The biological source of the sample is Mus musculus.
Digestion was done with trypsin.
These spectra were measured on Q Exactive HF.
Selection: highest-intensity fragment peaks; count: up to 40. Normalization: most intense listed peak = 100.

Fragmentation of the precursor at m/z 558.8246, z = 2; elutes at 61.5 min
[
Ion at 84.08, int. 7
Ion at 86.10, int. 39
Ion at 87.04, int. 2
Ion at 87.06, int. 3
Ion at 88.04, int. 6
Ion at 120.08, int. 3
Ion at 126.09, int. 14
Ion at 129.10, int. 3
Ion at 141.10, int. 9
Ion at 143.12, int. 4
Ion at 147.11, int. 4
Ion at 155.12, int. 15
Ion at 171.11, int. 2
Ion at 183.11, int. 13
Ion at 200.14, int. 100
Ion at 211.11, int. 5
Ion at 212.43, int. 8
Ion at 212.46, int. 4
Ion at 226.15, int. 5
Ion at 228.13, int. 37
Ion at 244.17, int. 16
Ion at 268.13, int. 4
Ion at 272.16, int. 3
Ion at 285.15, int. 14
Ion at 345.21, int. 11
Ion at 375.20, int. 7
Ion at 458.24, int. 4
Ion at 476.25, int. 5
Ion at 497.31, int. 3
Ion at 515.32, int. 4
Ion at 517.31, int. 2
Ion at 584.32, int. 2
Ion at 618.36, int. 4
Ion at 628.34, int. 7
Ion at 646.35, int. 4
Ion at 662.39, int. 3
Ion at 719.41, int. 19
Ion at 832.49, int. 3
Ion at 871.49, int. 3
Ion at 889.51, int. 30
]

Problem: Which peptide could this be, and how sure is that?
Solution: NIGLGFK(+42.01)TPK, probability 99%

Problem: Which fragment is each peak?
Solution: 147.11 -> y1, 244.17 -> y2, 345.21 -> y3, 515.32 -> y4, 662.39 -> y5, 719.41 -> y6, 832.49 -> y7, 889.51 -> y8, 228.13 -> b2, 285.15 -> b3, 129.10 -> y1-H2O, 226.15 -> y2-H2O, 497.31 -> y4-H2O, 871.49 -> y8-H2O, 211.11 -> b2-NH3, 268.13 -> b3-NH3, 584.32 -> b6-H2O, 87.06 -> a1, 200.14 -> a2, 171.11 -> internal IG, 272.16 -> internal K(+42.01)T, 375.20 -> internal GFK(+42.01), 476.25 -> internal GFK(+42.01)T, 84.08 -> imm(K-NH3), 86.10 -> imm(L/I), 120.08 -> imm(F), 126.09 -> imm(K(ac)-NH3), 143.12 -> imm(K(ac))

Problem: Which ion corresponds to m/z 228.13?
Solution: What appears at m/z 228.13 is b2, namely the first 2 residues (NI), charge 1+.

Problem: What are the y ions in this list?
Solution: y1, y2, y3, y4, y5, y6, y7 and y8.